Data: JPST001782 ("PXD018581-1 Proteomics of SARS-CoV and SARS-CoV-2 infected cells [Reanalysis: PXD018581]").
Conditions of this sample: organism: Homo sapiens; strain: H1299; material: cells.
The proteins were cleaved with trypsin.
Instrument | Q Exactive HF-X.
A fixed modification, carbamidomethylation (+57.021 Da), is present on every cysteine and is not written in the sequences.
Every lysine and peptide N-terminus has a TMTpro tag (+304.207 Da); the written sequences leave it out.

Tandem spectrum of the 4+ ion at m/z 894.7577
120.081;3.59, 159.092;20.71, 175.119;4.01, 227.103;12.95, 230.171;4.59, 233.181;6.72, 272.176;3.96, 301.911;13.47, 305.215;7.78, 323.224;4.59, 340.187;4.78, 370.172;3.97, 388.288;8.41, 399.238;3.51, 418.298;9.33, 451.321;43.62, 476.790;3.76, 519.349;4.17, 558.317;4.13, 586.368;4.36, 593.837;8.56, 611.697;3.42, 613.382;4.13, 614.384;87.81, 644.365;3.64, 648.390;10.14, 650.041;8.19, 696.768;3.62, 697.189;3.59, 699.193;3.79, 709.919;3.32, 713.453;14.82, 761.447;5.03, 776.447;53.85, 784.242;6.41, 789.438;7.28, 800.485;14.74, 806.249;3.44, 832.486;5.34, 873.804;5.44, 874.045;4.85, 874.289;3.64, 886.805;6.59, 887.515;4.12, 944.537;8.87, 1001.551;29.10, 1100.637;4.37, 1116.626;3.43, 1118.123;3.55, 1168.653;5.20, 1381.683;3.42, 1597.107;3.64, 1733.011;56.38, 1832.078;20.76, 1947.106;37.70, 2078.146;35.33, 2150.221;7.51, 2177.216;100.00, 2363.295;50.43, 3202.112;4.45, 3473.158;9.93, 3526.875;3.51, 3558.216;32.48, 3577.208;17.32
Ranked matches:
  LTEQPELANKVDMVWIVGGSSVYK, confident, 99%
PTMs: only the fixed ones | Formula: C144[13C]21H266N32[15N]6O46S | Theoretical neutral mass: 3574.9891 Da | Error: +3.5 ppm | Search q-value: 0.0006 | Observed mass: 3575.002 Da | Stretches of unproven order: P5-K10
Peak identities:
  159.092 imm(W)
  227.103 internal PE
  305.215 tag ion
  340.187 internal PEL
  399.238 internal VWI
  418.298 b(1)
  451.321 y(1)
  519.349 b(2)
  614.384 y(2)
  648.390 b(3)
  713.453 y(3)
  761.447 internal NKVD
  776.447 b(4)
  800.485 y(4)
  887.515 y(5)
  944.537 y(6)
  1001.551 y(7)
  1100.637 y(8)
  1168.653 b(8)-18
  1733.011 b(10)
  1832.078 b(11)
  1947.106 b(12)
  2078.146 b(13)
  2177.216 b(14)
  2363.295 b(15)